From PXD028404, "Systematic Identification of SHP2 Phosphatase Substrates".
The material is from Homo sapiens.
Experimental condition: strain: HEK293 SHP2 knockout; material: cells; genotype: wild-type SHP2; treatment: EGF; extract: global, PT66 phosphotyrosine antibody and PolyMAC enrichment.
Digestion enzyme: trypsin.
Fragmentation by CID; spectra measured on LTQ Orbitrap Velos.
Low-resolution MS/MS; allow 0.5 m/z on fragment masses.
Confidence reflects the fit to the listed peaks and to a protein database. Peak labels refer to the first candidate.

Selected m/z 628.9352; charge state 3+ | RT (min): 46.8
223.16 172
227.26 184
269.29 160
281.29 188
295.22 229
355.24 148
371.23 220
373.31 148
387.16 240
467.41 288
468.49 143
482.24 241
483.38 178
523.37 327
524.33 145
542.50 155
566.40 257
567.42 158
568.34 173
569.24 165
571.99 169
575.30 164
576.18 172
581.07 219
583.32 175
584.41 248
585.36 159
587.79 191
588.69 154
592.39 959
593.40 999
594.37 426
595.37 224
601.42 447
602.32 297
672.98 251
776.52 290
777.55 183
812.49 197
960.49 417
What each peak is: 523.37: y4; 812.49: y7; 584.41: y10 2+; 960.49: b7; 581.07: b9 2+; 571.99: b9-H2O 2+; 672.98: b11-H2O 2+; 524.33: y4 13C
Putative peptide: DY[+79.9663]EETELISTTANYR
Chance of being right: 85%
Modifications: phosphorylation on Y2
Precursor mass error: +0.6 ppm
Protein match: Protein Red (IK, Q13123)
Precursor neutral mass: 1883.784 Da
Order not fixed by the main ion series: D1-T5, E6-L7, A12-R15